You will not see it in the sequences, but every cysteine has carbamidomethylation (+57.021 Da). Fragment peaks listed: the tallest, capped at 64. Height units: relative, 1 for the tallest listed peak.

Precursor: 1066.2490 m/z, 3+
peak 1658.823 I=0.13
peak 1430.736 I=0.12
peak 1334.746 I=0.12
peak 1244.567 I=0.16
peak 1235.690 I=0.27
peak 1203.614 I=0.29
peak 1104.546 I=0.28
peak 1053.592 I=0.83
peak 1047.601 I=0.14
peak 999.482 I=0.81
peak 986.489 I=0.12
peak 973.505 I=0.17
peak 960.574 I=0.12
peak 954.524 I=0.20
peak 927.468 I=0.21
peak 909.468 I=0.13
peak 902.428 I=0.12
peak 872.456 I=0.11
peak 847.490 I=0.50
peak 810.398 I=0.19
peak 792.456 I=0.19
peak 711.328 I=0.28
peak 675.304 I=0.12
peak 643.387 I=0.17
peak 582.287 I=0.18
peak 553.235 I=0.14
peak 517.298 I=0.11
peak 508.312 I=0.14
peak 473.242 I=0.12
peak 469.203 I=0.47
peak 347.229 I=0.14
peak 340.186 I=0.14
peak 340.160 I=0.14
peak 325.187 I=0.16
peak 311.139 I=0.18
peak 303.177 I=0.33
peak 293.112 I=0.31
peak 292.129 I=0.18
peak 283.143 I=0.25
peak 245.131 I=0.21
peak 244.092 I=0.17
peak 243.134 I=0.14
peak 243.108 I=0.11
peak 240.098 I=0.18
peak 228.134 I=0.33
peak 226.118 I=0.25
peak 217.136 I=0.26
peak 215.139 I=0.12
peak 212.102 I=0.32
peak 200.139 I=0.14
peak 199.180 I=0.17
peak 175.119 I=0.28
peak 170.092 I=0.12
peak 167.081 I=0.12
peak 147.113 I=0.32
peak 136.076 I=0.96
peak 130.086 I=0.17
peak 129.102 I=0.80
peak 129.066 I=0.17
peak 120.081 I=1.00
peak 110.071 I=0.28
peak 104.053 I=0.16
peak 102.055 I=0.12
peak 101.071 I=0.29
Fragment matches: 147.113 = y1 +K; 508.312 = y4 +YVV; 847.490 = y7 +PEL; 960.574 = y8 +L; 1047.601 = y9 +S; 1235.690 = y11 +ST; 1334.746 = y12 +V; 954.524 = b9; 1053.592 = b10 +V; 129.102 = y1-H2O; 130.086 = y1-NH3; 325.187 = internal VPQ; 340.160 = internal PQN; 340.186 = internal LPE; 469.203 = internal PQNE; 582.287 = internal PQNEI; 711.328 = internal PQNEIE; 101.071 = imm Q; 102.055 = imm E; 136.076 = imm Y
Top hit: KLAQEALEAVPQNEIEVVSTSLPELYVVK [probable]
Chemical formula: C144H238N34O47
Calculated monoisotopic mass: 3195.7279 Da
Precursor error: -0.8 ppm
Intensity explained: 40%
Backbone bonds with an ion: 9 of 28
Taxon: Mus musculus
Neutral mass: 3195.725 Da

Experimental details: In terms of species, the sample is from Mus musculus. Sample details: strain: Fh1-/- clone 1 cell line; material: cells; genotype: Fh1 knockout; time: 48 hours culture; extract: RIME immunoprecipitation, on-bead tryptic digest. For digestion, trypsin was used. The instrument was Q Exactive HF, and the fragmentation method was HCD.